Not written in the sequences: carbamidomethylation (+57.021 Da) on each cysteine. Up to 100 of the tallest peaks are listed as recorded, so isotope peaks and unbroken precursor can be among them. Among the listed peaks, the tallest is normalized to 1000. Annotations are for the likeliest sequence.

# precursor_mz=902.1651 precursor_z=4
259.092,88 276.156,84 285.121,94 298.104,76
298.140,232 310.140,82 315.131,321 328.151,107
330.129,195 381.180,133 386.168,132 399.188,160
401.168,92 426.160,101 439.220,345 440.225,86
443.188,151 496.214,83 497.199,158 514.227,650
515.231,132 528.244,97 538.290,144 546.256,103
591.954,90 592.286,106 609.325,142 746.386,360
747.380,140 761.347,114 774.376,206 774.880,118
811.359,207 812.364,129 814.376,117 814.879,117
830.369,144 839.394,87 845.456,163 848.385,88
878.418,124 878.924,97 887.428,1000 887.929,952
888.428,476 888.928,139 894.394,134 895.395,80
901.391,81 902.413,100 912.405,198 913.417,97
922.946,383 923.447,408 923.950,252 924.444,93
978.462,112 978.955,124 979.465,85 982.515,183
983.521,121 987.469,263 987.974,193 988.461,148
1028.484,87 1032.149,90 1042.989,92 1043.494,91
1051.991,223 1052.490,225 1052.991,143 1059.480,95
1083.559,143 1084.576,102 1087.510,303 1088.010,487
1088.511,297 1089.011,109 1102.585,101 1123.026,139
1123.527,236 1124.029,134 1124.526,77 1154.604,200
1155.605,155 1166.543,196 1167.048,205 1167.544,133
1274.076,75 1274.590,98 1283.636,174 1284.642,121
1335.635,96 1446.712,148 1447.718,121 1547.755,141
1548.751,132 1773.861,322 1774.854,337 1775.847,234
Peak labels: y15(2+) 887.428 | y15(2+) iso1 887.929 | b5 514.227 | y19(2+) iso1 1088.010 | y15(2+) iso2 888.428 | y16(2+) iso1 923.447 | y16(2+) 922.946 | y6 746.386 | y3 439.220 | y15 iso1 1774.854 | y15 1773.861 | b3 315.131 | y19(2+) 1087.510 | y19(2+) iso2 1088.511 | y17(2+) 987.469 | y16(2+) iso2 923.950 | y20(2+) iso1 1123.527 | y15 iso2 1775.847 | int(PAE) 298.140 | y18(2+) iso1 1052.490 | y18(2+) 1051.991 | b8 811.359 | y13(2+) 774.376 | y21(2+) iso1 1167.048 | y10 1154.604 | b9 912.405 | y21(2+) 1166.543 | int(AEE) 330.129 | y17(2+) iso1 987.974 | y8 982.515 | y11 1283.636 | y7 845.456 | int(PAET) 399.188 | b5-NH3 497.199 | y10 iso1 1155.605 | b4 443.188 | y12 1446.712 | y4 538.290 | y18(2+) iso2 1052.991 | y9 1083.559 | y5 609.325 | y13 1547.755 | y15(2+) iso3 888.928 | y20(2+) 1123.026 | b9-H2O 894.394 | y20(2+) iso2 1124.029 | y21(2+) iso2 1167.544 | b5 iso1 515.231 | y13 iso1 1548.751 | b8 iso1 812.364 | y17-H2O(2+) iso1 978.955 | y15-H2O(2+) 878.418 | y11 iso1 1284.642 | y12 iso1 1447.718 | y8 iso1 983.521 | y13(2+) iso1 774.880 | y17-H2O(2+) 978.462 | y19(2+) iso3 1089.011 | int(PET) 328.151 | y15(3+) iso1 592.286 | int(PAETF) 546.256 | b4-NH3 426.160 | y15-H2O(2+) iso1 878.924 | b10 1059.480 | y16(2+) iso3 924.444 | int(AAEE) 401.168 | y18-H2O(2+) 1042.989 | y18-H2O(2+) iso1 1043.494 | y15(3+) 591.954 | int(EE) 259.092 | y3 iso1 440.225 | y17-H2O(2+) iso2 979.465 | y2 276.156 | b5-H2O 496.214 | int(PET-H2O) 310.140 | b9-H2O iso1 895.395 | y20(2+) iso3 1124.526 | b3-NH3 298.104 | y23(2+) 1274.076
Peptide call: AQDQAPAETFSQSAAEEAPETYEATHVHAVYEK, probability 0.99
Modified residues: none | Precursor error: +2.3 ppm | Explained intensity: 87% | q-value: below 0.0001 | Taxon: Gibberella zeae | Order taken from the database: A1-D3, P6-E8, S11-Q12, P19-E20, E32-K33

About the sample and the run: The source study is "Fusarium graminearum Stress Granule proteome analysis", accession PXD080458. The sample was obtained from Fusarium graminearum. The sample: extract: stress granule-enriched fraction. Protease for the digest: trypsin. These spectra were measured on Q Exactive.